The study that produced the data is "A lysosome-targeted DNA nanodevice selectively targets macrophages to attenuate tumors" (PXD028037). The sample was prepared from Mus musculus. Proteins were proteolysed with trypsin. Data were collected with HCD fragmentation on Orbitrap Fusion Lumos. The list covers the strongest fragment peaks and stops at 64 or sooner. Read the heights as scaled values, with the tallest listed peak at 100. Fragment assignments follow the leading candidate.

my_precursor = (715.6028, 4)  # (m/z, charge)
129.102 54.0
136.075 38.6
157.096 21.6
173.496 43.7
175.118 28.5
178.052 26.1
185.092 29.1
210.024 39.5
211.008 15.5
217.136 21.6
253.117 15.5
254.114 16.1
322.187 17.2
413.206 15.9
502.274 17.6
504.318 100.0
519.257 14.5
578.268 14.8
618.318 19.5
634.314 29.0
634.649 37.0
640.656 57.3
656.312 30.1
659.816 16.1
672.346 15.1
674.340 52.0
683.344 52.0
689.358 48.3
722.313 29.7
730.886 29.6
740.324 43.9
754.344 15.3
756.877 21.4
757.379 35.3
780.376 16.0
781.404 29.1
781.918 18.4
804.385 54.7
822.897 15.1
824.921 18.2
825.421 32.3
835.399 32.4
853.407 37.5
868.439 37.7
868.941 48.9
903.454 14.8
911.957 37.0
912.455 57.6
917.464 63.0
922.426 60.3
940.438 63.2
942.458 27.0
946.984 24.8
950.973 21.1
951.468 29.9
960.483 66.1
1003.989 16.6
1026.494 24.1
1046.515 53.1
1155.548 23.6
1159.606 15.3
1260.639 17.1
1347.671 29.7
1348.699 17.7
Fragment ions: 157.096 (int. SP-CO); 175.118 (y1); 185.092 (int. SP); 519.257 (b10^2); 618.318 (y5); 640.656 (y18^3); 674.340 (y12^2); 689.358 (y6); 722.313 (b7-H2O); 730.886 (y13^2); 740.324 (b7); 756.877 (b15^2); 757.379 (b15^2 isotope); 781.404 (y14^2); 804.385 (y7); 824.921 (y15^2); 825.421 (y15^2 isotope); 835.399 (b8-H2O); 853.407 (b8); 868.439 (y16^2); 868.941 (y16^2 isotope); 903.454 (y17-NH3^2); 911.957 (y17^2); 912.455 (y17^2 isotope); 917.464 (y8); 922.426 (b9-H2O); 940.438 (b9); 951.468 (y18-H2O^2); 960.483 (y18^2); 1003.989 (y19^2); 1046.515 (y9); 1159.606 (y10); 1260.639 (y11); 1347.671 (y12)
Possible peptides:
* VVSHDDSLSPSSSTLSTLELDAAEKDR | 0.99
Chemical formula: C118H195N33O49
Monoisotopic mass: 2858.3781 Da
Share of listed intensity explained: 60%
Backbone bonds with an ion: 17 of 26
Protein: Myocardin-related transcription factor B (Mrtfb, P59759)
Location: 529-555
Protein's organism: Mus musculus
Order not fixed by the main ion series: V1-S7, A23-D26